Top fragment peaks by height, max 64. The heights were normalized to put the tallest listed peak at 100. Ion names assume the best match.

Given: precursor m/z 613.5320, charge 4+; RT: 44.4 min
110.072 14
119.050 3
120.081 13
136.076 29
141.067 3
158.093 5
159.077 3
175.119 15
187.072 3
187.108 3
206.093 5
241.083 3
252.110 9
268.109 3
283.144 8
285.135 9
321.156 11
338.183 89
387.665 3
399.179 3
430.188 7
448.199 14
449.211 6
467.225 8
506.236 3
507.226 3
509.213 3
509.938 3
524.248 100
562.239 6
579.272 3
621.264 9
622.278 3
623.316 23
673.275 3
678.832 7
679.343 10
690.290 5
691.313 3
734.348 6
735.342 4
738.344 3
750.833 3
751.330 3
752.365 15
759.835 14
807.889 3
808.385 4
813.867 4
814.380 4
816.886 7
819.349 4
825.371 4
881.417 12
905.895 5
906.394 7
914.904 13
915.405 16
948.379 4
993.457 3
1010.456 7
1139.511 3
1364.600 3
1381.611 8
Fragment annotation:
- 175.119: y1 +R
- 338.183: y2 +Y
- 467.225: y3 +E
- 524.248: y4 +G
- 623.316: y5 +V
- 738.344: y6 +D
- 825.371: y7 +S
- 678.832: y11(2+)
- 752.365: y12(2+) +F
- 816.886: y13(2+) +E
- 881.417: y14(2+) +E
- 448.199: b3 +YFH
- 562.239: b4 +N
- 819.349: b6 +QE
- 948.379: b7 +E
- 813.867: b12(2+)
- 914.904: b14(2+) +SD
- 158.093: y1-NH3
- 321.156: y2-NH3
- 449.211: y3-H2O
- 506.236: y4-H2O
- 507.226: y4-NH3
- 807.889: y13-H2O(2+)
- 993.457: y16-H2O(2+)
- 430.188: b3-H2O
- 673.275: b5-NH3
- 905.895: b14-H2O(2+)
- 906.394: b14-NH3(2+)
- 283.144: a2
- 159.077: GE-CO internal
- 187.072: GE internal
- 252.110: HN internal
- 285.135: FH internal
- 399.179: FHN internal
- 509.213: HNQE internal
- 110.072: H immonium
- 120.081: F immonium
- 136.076: Y immonium
- 808.385: y13-H2O(2+) M+1
- 915.405: b14(2+) M+1
Rank 1: YFHNQEEFLRFDSDVGEYR - high, 99%
Precursor mass error: +2.5 ppm | Share of listed intensity explained: 82% | Bond coverage: 13 of 18 | From protein: HLA class II histocompatibility antigen, DR beta 3 chain (HLA-DRB3, P79483) | Protein positions: 59-77 | Species: Homo sapiens

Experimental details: Species sampled: Homo sapiens. The protein sample was treated with trypsin for digestion. Peptides were fragmented with HCD.